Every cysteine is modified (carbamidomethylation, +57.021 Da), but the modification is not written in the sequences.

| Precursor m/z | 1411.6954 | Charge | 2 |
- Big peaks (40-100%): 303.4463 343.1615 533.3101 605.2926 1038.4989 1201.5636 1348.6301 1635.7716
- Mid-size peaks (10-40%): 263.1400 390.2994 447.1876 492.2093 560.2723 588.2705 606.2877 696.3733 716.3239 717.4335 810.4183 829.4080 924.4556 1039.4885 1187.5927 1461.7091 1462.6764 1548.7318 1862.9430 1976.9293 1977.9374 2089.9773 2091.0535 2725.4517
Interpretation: YVDNLQLNNISSIFYNNNYCIIK
ID confidence: 99%
Theoretical neutral mass: 2821.3745 Da
Intensity explained: 76%
Precursor neutral mass: 2821.376 Da
Assignments:
- 263.1400: b2
- 343.1615: internal DNL
- 492.2093: b4
- 533.3101: y4
- 588.2705: b5-NH3
- 605.2926: b5
- 606.2877: b5 isotope
- 696.3733: y5
- 716.3239: b6-NH3
- 810.4183: y6
- 829.4080: b7-NH3
- 924.4556: y7
- 1038.4989: y8
- 1039.4885: y8 isotope
- 1187.5927: b10
- 1201.5636: y9
- 1348.6301: y10
- 1461.7091: y11
- 1548.7318: y12
- 1635.7716: y13
- 1976.9293: y16
- 1977.9374: y16 isotope

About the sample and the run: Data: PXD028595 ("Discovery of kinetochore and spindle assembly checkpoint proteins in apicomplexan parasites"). The material is from Plasmodium berghei anka. Recorded for this sample: strain: ANKA; extract: immunoprecipitation (on-bead digest). The mass spectrometer used for acquisition was Q Exactive HF.